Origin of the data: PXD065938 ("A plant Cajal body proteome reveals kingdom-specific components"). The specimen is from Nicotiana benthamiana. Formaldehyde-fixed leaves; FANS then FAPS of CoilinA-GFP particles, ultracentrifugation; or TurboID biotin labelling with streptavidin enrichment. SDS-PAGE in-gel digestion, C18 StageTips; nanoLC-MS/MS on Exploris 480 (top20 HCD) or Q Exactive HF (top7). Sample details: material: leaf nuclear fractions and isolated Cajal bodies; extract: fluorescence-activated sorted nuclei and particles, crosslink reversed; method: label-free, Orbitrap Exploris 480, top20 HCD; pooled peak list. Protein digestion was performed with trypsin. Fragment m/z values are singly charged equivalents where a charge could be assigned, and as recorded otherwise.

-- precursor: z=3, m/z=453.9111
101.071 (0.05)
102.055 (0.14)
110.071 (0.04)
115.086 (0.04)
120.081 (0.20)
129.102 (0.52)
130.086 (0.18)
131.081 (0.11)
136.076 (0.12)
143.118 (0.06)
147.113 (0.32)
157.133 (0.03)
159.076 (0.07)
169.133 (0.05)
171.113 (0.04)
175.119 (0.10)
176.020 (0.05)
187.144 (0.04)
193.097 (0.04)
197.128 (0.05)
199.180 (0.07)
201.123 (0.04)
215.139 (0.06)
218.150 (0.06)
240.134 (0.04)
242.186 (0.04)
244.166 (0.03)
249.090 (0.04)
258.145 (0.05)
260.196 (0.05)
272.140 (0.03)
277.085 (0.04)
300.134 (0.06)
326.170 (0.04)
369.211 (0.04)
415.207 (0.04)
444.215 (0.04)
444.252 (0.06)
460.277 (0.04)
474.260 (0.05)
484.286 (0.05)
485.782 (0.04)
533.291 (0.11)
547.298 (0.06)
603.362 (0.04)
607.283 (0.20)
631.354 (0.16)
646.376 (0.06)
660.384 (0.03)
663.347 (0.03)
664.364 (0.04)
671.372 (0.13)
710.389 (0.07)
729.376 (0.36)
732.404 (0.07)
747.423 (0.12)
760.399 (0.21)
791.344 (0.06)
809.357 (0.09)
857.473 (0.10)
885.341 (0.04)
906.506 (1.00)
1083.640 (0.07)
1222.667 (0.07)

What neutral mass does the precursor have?
Multiplying (m/z − 1.00728) by 3 gives a neutral mass of 1358.711 Da.

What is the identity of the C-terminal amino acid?
Lysine, K.

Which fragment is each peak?
y1 +K 147.11, y6 729.38, y7 +K 857.47, y8^2+ +L 485.78, y9 +L 1083.64, b2 +M[Oxidation]E 277.09, b5 +LLK 631.35, y1-H2O 129.10, y1-NH3 130.09, y2-NH3 258.15, b3-CH4SO 326.17, b6-H2O 710.39, a2 249.09, imm Q 101.07, imm E 102.06

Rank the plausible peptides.
M[Oxidation]ELLKPEEVQK
Certainty: very strong

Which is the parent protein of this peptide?
Apoptosis inhibitor 5-like (LOC104234108, A0A1U7X184, Nicotiana sylvestris), residues 182 to 192; it is shared, with other genes numbering 1.

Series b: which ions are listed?
b2 and b5.